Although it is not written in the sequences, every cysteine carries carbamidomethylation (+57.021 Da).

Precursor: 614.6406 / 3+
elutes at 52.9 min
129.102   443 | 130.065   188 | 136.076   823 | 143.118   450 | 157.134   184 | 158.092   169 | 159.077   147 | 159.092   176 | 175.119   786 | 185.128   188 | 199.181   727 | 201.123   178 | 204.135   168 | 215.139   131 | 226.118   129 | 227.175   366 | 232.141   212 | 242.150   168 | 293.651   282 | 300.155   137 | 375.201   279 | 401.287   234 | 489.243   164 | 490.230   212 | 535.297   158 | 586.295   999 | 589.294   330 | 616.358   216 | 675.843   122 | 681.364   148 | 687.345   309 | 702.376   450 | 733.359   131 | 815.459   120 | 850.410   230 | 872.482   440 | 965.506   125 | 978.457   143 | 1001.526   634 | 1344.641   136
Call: TSLFNSLTGAYTPQEGR (0.90)
Molecular formula: C80H124N22O28; Monoisotopic mass: 1840.8955 Da; Error: +2.4 ppm; Explained intensity: 35%; Backbone bonds with an ion: 7 of 16; Observed mass: 1840.900 Da
Labelled peaks: y5 at 586.295, Imm-Y at 136.076, y1 at 175.119, y6 at 687.345, y5^2 at 293.651, y7 at 850.410, y2 at 232.141, y1-NH3 at 158.092, y4 at 489.243, y9 at 978.457
Probably mixed in: ILEGLLVDAER/2 at m/z 614.35, with b2 at 227.175, y3 at 375.201, y4 at 490.230, y5 at 589.294, y6 at 702.376, y7 at 815.459, y8 at 872.482, y9 at 1001.526

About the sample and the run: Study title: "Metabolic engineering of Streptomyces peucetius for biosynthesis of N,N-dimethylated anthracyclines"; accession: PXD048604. Taxonomy: Streptomyces peucetius subsp. caesius. Proteins were subjected to digestion with trypsin. Acquisition details: instrument Q Exactive HF, fragmentation HCD.